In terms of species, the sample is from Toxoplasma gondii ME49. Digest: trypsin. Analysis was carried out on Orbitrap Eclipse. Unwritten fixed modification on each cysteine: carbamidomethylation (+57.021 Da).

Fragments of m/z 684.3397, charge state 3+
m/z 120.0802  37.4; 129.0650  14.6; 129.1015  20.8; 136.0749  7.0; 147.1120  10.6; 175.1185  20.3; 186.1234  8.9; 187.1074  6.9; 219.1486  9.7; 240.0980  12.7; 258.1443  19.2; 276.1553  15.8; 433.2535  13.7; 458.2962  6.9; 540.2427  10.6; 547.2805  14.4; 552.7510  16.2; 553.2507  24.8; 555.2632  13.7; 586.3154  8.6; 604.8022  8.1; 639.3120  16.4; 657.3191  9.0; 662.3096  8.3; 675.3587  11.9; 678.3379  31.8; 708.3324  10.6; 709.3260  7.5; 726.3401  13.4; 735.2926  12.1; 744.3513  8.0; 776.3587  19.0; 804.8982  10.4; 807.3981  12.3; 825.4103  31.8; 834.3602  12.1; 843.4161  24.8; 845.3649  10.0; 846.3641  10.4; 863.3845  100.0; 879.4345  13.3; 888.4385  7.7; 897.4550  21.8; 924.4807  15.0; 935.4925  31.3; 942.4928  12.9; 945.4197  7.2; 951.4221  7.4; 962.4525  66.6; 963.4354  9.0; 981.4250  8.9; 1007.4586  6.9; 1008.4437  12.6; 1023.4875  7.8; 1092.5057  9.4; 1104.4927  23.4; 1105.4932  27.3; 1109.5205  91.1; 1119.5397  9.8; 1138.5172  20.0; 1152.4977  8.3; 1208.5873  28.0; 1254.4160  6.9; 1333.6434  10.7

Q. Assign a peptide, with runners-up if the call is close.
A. EQGKDVSVVFVSNDRDEK - firm, 99%

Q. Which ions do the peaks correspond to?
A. y1 at 147.11, y2 at 276.16, y4 at 547.28, y5 at 662.31, y6 at 776.36, y7 at 863.38, y8 at 962.45, y9 at 1109.52, y9^2 at 555.26, y10 at 1208.59, y10^2 at 604.80, y14^2 at 804.90, y16^2 at 897.46, b6 at 657.32, b7 at 744.35, b8 at 843.42, b9 at 942.49, b16^2 at 888.44, y1-H2O at 129.10, y2-H2O at 258.14, y7-H2O at 845.36, y7-NH3 at 846.36, y8-NH3 at 945.42, b2-H2O at 240.10, b5-H2O at 540.24, b6-H2O at 639.31, b7-H2O at 726.34, b8-H2O at 825.41, b9-H2O at 924.48, b16-H2O^2 at 879.43, precursor-H2O^3 at 678.34, int(GK) at 186.12, int(VS) at 187.11, imm F at 120.08

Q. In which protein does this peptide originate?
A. Apicoplast-associated thioredoxin family protein Atrx1 (TGME49_312110, S8EUK3), residues 564 to 581.

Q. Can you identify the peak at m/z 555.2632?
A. That's y9^2 at m/z 555.2632, in other words the last 9 residues (FVSNDRDEK), charge 2+.

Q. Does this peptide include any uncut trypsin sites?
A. Yes, 2; the enzyme did not cut after K4 and R15.

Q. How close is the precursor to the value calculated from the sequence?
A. The mass error is +0.3 ppm, as the calculated m/z is 684.3395.